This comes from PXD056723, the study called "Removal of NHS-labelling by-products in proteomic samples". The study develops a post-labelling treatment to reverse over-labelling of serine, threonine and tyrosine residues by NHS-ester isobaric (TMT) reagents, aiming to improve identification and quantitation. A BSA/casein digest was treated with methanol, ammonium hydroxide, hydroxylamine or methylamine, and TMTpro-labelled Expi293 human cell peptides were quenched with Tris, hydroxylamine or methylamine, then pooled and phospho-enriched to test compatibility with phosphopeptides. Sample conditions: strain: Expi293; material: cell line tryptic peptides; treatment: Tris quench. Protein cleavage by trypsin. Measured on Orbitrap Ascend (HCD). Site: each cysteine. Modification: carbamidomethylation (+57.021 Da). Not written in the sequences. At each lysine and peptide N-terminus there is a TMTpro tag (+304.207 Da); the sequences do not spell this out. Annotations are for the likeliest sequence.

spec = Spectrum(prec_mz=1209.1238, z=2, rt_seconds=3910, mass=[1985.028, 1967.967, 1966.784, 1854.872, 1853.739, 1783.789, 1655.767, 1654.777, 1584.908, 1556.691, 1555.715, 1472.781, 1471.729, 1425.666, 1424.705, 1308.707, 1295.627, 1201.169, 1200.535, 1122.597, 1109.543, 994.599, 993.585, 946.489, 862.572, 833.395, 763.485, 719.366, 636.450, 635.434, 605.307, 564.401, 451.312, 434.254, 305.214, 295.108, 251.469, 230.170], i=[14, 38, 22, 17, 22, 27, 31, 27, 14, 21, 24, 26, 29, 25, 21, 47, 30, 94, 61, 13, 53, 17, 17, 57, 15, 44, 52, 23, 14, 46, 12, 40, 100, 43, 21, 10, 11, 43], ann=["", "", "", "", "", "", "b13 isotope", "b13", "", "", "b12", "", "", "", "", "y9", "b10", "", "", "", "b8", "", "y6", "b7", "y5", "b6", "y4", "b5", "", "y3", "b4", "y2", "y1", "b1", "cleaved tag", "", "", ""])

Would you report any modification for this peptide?
None.

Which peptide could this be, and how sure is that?
- EGGGNNLYGEEMVQALK (99%)

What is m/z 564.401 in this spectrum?
The signal at m/z 564.401 corresponds to y2, namely the last 2 residues (LK), charge 1+.